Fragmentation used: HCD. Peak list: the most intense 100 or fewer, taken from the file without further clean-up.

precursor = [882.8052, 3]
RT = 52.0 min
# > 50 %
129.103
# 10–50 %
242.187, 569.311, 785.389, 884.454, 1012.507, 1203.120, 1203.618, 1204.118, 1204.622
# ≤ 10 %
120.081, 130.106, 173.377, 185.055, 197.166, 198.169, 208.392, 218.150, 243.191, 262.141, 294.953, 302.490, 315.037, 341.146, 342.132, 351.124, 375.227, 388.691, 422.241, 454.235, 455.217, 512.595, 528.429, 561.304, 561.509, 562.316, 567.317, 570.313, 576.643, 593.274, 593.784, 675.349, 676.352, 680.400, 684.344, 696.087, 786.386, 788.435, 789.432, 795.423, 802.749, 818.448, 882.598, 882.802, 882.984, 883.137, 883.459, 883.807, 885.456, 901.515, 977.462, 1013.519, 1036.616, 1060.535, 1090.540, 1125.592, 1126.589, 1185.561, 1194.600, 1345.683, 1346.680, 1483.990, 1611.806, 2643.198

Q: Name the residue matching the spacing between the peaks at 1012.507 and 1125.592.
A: Taking the difference yields 113.085, in agreement with leucine or isoleucine (L/I), residue mass 113.084.

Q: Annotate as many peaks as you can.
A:
m/z 120.081: imm. F
m/z 129.103: y1-H2O
m/z 130.106: y1-H2O isotope
m/z 218.150: y2
m/z 242.187: b2
m/z 243.191: b2 isotope
m/z 341.146: int PEN
m/z 422.241: y4
m/z 454.235: int PENL
m/z 567.317: int PENLL
m/z 569.311: y5
m/z 570.313: y5 isotope
m/z 680.400: int PENLLI
m/z 684.344: y6
m/z 785.389: y7
m/z 786.386: y7 isotope
m/z 882.802: parent+++
m/z 883.137: parent+++ isotope
m/z 884.454: y8
m/z 885.456: y8 isotope
m/z 1012.507: y9
m/z 1013.519: y9 isotope
m/z 1036.616: b9
m/z 1125.592: y10
m/z 1126.589: y10 isotope
m/z 1194.600: y21-NH3++
m/z 1203.120: y21++
m/z 1203.618: y21++ isotope
m/z 1204.118: y21++ 2nd isotope
m/z 1204.622: y21++ 3rd isotope
m/z 1345.683: y12
m/z 1346.680: y12 isotope

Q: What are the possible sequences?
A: LKPENLLIDHQGYIQVTDFGFAK, near certain, 99%

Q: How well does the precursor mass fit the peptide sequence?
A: The error is +3.2 ppm relative to the theoretical m/z of 882.8024.

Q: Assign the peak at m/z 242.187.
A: At m/z 242.187: b2, corresponding to the first 2 residues (LK), charge 1+.